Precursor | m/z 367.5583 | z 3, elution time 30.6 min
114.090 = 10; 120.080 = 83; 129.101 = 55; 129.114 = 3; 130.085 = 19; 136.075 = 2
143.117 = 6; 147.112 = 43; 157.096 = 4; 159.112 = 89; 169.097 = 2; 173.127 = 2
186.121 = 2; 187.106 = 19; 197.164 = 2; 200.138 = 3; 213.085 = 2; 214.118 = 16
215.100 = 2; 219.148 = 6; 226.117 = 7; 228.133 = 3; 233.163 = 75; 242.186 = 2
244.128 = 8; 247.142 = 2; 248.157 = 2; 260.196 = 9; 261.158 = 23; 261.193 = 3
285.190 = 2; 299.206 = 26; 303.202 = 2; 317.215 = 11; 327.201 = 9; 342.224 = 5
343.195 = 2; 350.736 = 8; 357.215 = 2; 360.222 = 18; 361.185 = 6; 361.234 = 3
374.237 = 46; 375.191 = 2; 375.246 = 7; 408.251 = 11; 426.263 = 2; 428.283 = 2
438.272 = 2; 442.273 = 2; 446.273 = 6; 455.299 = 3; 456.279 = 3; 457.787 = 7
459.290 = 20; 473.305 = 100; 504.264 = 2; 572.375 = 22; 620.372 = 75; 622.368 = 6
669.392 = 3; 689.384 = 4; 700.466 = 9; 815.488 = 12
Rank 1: SVVDKIVGGVK - firm, 99%
Modified residues: none | Chemical formula: C49H89N13O15 | Theoretical neutral mass: 1099.6601 Da | Mass error: -6.4 ppm | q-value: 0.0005 | Precursor neutral mass: 1099.653 Da | Order not fixed by the main ion series: S1-V2, G9-V10
What each peak is: 129.101: y1-H2O+, 130.085: y1-NH3+, 147.112: y1+, 159.112: a2+, 169.097: b2-H2O+, 187.106: b2+, 214.118: VGG internal, 285.190: y3-H2O+, 303.202: y3+, 327.201: IVGG internal, 342.224: y7-NH3++, 343.195: y4-NH3+, 350.736: y7++, 360.222: y4+, 408.251: y8++, 456.279: VDKI internal, 457.787: y9++, 459.290: y5+, 572.375: y6+, 700.466: y7+, 815.488: y8+

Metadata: Enzymatic digestion was performed using trypsin. Acquisition: HCD on Orbitrap Exploris 480.